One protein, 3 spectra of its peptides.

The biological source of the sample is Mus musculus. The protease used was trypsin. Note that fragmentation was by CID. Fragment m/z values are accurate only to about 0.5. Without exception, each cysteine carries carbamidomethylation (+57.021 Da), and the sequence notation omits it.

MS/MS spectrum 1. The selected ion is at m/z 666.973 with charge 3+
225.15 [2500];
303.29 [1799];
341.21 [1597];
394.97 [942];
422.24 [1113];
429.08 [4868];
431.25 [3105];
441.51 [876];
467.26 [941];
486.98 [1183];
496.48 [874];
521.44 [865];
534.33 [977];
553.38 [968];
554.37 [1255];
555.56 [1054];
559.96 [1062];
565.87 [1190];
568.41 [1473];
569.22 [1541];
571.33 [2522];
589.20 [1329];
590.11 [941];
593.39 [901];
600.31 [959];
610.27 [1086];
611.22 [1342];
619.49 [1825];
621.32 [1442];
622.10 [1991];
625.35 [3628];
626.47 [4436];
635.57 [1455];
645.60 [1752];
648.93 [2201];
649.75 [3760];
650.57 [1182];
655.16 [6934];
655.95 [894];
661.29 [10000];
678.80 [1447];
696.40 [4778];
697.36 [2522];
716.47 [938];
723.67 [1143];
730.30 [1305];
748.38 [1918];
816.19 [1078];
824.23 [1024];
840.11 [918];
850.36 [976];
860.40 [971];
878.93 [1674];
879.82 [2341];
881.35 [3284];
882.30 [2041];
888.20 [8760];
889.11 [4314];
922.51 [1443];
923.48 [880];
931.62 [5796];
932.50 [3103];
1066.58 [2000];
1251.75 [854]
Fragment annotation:
m/z 303.29: y2 +QR
m/z 431.25: y3 +Q
m/z 568.41: y4 +H
m/z 625.35: y5 +G
m/z 696.40: y6 +A
m/z 881.35: y8 +GQ
m/z 441.51: y8++
m/z 1066.58: y10 +GQ
m/z 1251.75: y12 +GQ
m/z 626.47: y12++
m/z 723.67: y14++ +GH
m/z 816.19: y16++ +GQ
m/z 888.20: y18++ +GS
m/z 931.62: y19++ +S
m/z 225.15: b2 +HS
m/z 554.37: b6
m/z 611.22: b7 +G
m/z 748.38: b8 +H
m/z 467.26: b10++ +GQ
m/z 559.96: b12++ +GQ
m/z 716.47: b16++
m/z 922.51: y19-H2O++
m/z 730.30: b8-H2O
m/z 486.98: b11-H2O++
m/z 678.80: b15-H2O++
m/z 840.11: b18-H2O++
m/z 341.21: a4
m/z 661.29: p-H2O+++
m/z 697.36: y6 isotope
m/z 882.30: y8 isotope
Candidate: HSGSGQGHGQGQGQAGHQQR
Estimated confidence: almost certain, 99%

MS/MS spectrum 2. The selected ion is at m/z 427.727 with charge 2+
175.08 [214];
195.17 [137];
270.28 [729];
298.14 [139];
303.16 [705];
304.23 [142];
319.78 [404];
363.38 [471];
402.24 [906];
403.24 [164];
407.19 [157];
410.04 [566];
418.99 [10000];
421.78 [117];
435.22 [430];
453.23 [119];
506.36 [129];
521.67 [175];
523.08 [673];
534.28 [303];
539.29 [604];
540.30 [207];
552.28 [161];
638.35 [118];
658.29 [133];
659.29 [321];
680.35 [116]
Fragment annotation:
m/z 175.08: y1 +R
m/z 303.16: y2 +Q
m/z 402.24: y3 +V
m/z 539.29: y4 +H
m/z 270.28: y4++
m/z 319.78: y5++ +V
m/z 363.38: y6++ +S
m/z 453.23: b4
m/z 552.28: b5 +V
m/z 680.35: b6 +Q
m/z 435.22: b4-H2O
m/z 534.28: b5-H2O
m/z 418.99: p-H2O++
m/z 403.24: y3 isotope
m/z 540.30: y4 isotope
Candidate: ESVHVQR
Estimated confidence: almost certain, 99%

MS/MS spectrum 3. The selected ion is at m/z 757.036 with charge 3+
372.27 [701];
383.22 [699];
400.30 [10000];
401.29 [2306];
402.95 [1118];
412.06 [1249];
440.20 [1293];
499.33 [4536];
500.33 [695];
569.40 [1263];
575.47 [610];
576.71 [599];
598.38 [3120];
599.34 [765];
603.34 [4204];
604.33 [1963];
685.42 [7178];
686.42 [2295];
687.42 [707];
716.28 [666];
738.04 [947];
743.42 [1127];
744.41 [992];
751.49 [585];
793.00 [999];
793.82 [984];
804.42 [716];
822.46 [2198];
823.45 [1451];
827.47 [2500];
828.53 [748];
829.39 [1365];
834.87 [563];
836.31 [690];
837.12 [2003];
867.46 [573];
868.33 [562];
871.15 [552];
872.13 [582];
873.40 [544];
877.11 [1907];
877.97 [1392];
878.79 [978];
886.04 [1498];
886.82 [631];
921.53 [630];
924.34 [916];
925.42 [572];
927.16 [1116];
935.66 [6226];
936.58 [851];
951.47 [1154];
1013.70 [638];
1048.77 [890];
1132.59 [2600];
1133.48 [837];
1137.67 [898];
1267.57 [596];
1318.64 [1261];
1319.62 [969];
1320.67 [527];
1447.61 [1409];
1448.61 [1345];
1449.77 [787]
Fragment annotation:
m/z 400.30: y3 +PQR
m/z 499.33: y4 +V
m/z 598.38: y5 +V
m/z 685.42: y6 +S
m/z 822.46: y7 +H
m/z 951.47: y8 +E
m/z 1137.67: y10 +GE
m/z 569.40: y10++
m/z 1013.70: y18++
m/z 440.20: b4
m/z 603.34: b5 +Y
m/z 829.39: b7 +PE
m/z 1132.59: b10 +SSE
m/z 1318.64: b12 +GE
m/z 1447.61: b13 +E
m/z 793.00: b14++ +H
m/z 836.31: b15++ +S
m/z 886.04: b16++ +V
m/z 935.66: b17++ +V
m/z 383.22: y3-NH3
m/z 804.42: y7-H2O
m/z 827.47: b15-H2O++
m/z 877.11: b16-H2O++
m/z 401.29: y3 isotope
m/z 500.33: y4 isotope
m/z 599.34: y5 isotope
m/z 604.33: b5 isotope
m/z 686.42: y6 isotope
m/z 823.45: y7 isotope
m/z 1133.48: b10 isotope
m/z 1319.62: b12 isotope
m/z 1448.61: b13 isotope
Candidate: RSPVYPESSEGEEHSVVPQR
Estimated confidence: almost certain, 99%

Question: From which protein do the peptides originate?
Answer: Filaggrin family member 2 (Flg2, A0AAA9WWH7).